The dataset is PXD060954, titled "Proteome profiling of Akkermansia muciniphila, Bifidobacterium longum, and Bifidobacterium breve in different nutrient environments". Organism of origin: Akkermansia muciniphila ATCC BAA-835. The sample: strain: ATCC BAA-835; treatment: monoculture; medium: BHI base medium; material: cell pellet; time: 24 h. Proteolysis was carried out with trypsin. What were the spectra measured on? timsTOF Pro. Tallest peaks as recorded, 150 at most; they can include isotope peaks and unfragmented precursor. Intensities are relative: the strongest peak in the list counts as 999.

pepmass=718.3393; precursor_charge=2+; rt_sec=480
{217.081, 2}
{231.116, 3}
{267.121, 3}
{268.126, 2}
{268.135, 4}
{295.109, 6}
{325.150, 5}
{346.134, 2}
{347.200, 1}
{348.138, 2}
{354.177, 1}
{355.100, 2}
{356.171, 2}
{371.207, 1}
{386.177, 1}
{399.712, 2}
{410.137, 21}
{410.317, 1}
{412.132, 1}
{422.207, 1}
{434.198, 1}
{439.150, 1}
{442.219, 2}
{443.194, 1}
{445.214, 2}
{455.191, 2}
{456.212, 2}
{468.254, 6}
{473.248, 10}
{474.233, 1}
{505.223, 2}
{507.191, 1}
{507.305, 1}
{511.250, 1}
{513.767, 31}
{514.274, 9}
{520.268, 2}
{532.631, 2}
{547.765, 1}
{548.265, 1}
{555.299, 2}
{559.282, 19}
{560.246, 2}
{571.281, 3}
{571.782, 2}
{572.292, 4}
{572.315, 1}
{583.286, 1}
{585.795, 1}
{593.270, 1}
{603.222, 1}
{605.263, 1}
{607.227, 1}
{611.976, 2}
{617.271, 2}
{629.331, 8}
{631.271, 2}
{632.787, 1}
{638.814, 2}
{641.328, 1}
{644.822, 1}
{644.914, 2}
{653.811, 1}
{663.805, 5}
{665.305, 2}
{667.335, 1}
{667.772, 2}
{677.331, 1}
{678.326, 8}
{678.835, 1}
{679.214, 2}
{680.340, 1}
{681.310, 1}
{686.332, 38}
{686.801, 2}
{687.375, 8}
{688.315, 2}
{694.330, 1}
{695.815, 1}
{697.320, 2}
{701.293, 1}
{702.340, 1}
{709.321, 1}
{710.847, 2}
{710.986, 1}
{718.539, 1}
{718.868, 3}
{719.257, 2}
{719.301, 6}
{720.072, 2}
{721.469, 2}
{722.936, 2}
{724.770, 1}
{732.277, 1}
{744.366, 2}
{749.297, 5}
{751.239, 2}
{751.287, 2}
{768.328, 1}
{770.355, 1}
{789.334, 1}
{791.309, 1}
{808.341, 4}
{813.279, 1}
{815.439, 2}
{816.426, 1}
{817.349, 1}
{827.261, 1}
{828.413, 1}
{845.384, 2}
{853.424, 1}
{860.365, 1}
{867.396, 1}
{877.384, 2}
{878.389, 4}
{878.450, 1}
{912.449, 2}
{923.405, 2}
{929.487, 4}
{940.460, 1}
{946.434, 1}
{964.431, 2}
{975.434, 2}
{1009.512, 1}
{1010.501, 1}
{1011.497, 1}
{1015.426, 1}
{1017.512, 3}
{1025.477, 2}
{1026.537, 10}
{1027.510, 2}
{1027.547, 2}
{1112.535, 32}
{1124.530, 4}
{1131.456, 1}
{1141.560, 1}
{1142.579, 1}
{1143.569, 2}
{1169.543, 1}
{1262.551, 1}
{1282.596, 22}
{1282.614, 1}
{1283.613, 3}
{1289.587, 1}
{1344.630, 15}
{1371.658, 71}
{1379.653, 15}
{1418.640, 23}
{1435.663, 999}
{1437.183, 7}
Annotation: 347.200 [y3 +TAR] | 559.282 [y5 +PD] | 687.375 [y6 +K] | 815.439 [y7 +Q] | 929.487 [y8 +N] | 1026.537 [y9 +P] | 513.767 [y9++] | 1141.560 [y10 +D] | 571.281 [y10++] | 644.822 [y11++ +F] | 295.109 [b2 +M[Oxidation]F] | 410.137 [b3 +D] | 507.191 [b4 +P] | 749.297 [b6 +NQ] | 877.384 [b7 +K] | 631.271 [b11++] | 399.712 [y7-NH3++] | 912.449 [y8-NH3] | 1009.512 [y9-NH3] | 1124.530 [y10-NH3] | 443.194 [b4-CH4SO] | 603.222 [b5-H2O] | 732.277 [b6-NH3] | 860.365 [b7-NH3] | 267.121 [a2] | 686.332 [precursor-CH4SO++] | 709.321 [precursor-H2O++] | 1435.663 [precursor] | 514.274 [y9++ isotope] | 571.782 [y10++ isotope] | 1027.547 [y9 isotope]
First choice: M[Oxidation]FDPNQKPDTAR
Match probability: 0.60
Not ruled out: anything else (0.40)
Precursor neutral mass: 1434.664 Da